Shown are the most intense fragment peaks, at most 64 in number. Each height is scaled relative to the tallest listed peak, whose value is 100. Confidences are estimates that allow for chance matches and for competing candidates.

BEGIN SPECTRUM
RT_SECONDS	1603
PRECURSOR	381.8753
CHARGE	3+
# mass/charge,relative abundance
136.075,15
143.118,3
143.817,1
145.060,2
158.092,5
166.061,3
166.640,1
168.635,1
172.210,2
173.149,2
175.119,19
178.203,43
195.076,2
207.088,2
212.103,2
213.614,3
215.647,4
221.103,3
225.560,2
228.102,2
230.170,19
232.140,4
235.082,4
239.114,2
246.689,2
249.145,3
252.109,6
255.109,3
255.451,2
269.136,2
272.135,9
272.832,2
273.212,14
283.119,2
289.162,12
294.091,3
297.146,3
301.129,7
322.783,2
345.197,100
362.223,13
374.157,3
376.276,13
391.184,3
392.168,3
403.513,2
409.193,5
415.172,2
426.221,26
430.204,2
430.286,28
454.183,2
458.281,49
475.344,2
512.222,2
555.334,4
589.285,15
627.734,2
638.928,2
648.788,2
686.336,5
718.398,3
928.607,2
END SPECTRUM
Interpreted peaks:
m/z 136.075: immonium Y
m/z 158.092: y1-17
m/z 175.119: y1
m/z 213.614: y3(2+)
m/z 230.170: whole tag
m/z 252.109: internal-HN
m/z 272.135: y2-17
m/z 289.162: y2
m/z 301.129: internal-YH
m/z 345.197: b1
m/z 409.193: y3-17
m/z 415.172: internal-YHN
m/z 426.221: y3
m/z 430.286: a2
m/z 458.281: b2
m/z 512.222: internal-PYHN
m/z 555.334: b3
m/z 589.285: y4
m/z 686.336: y5
m/z 718.398: b4
Putative peptide: (tmt)-DIPYHNR
Probability: 99%
Theoretical neutral mass: 1142.6035 Da; Error: +0.5 ppm; Intensity explained: 66%; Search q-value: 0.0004; Measured neutral mass: 1142.604 Da; Order taken from the database: none

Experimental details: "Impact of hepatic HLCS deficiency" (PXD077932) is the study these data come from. This one is from Mus musculus. Conditions of this sample: run type: fraction series; material: liver; genotype: Hlcs floxed; time: 24 h fasted; tmt mix: eGFP-injected control and iCre-injected Hlcs liver knockout; fraction: 21. Cleaved with trypsin. Fragmentation: HCD; instrument: Orbitrap Fusion Lumos.